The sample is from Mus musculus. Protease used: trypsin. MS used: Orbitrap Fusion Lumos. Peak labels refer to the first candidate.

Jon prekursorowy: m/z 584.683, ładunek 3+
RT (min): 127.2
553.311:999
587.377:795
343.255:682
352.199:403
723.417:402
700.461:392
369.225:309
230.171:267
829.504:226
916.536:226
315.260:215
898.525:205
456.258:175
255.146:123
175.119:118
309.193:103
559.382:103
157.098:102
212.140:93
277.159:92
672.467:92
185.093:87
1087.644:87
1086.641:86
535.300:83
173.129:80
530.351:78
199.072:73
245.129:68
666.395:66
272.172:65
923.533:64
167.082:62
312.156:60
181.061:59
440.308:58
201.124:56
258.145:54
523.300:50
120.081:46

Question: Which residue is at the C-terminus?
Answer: Arginine (R)

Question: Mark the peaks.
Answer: 175.119 y1, 272.172 y2, 369.225 y3, 456.258 y4, 553.311 y5, 277.159 y5(2+), 666.395 y6, 723.417 y7, 923.533 y9, 343.255 b1, 440.308 b2, 587.377 b3, 700.461 b4, 829.504 b5, 916.536 b6, 1086.641 b8, 255.146 y2-NH3, 352.199 y3-NH3, 535.300 y5-H2O, 898.525 b6-H2O, 315.260 a1, 559.382 a3, 672.467 a4, 157.098 int PS-CO, 167.082 int PS-H2O, 173.129 int SL-CO, 185.093 int PS, 201.124 int SL, 245.129 int PF, 258.145 int SLG, 120.081 F immonium, 230.171 whole tag, 1087.644 b8 iso1

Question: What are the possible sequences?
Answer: [TMT6plex]-IPFLESLGLPSPPR [almost certain, 99%]